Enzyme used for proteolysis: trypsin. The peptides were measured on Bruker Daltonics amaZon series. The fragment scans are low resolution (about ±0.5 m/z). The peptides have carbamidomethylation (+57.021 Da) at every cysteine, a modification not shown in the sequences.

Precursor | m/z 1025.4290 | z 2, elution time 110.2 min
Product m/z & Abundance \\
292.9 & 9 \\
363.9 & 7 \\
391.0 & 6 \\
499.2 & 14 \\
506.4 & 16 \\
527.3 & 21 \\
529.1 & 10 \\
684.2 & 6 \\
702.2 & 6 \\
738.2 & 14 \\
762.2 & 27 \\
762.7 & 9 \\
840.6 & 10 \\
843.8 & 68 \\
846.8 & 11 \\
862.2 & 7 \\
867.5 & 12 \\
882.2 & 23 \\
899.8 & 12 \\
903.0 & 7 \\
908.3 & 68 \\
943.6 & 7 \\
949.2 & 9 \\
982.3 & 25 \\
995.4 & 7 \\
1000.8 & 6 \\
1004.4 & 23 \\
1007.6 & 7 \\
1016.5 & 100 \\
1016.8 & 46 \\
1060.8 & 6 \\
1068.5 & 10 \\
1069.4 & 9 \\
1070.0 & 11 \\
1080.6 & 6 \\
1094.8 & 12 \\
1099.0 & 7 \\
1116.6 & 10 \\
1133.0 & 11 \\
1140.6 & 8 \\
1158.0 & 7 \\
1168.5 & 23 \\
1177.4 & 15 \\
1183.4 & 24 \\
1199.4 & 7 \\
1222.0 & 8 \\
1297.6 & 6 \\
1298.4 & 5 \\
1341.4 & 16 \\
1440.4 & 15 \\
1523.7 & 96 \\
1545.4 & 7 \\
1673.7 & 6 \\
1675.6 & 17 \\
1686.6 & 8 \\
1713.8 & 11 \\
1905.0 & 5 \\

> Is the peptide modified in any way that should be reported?
No modification to report.

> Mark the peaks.
506.4 -> y4 | 738.2 -> y6 +MT | 867.5 -> y7 +E | 982.3 -> y8 +D | 1168.5 -> y9 +W | 1297.6 -> y10 +E | 1523.7 -> y12 +PE | 762.2 -> y12++ | 1686.6 -> y13 +Y | 843.8 -> y13++ | 908.3 -> y14++ +E | 363.9 -> b3 +AYE | 527.3 -> b4 +Y | 882.2 -> b7 +PEE | 1068.5 -> b8 +W | 1183.4 -> b9 +D | 1673.7 -> b13 | 499.2 -> a4 | 1016.5 -> prec-H2O++

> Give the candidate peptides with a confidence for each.
AYEYPEEWDEMTETEK (99%)

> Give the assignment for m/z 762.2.
m/z 762.2 is labelled y12++, which refers to the last 12 residues (PEEWDEMTETEK), charge 2+.

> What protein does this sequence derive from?
Glutamine amidotransferase class-II (dsmv_2721, S7TPS0), residues 103 to 118.

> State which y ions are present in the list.
y4, y6, y7, y8, y9, y10, y12, y13 and y14.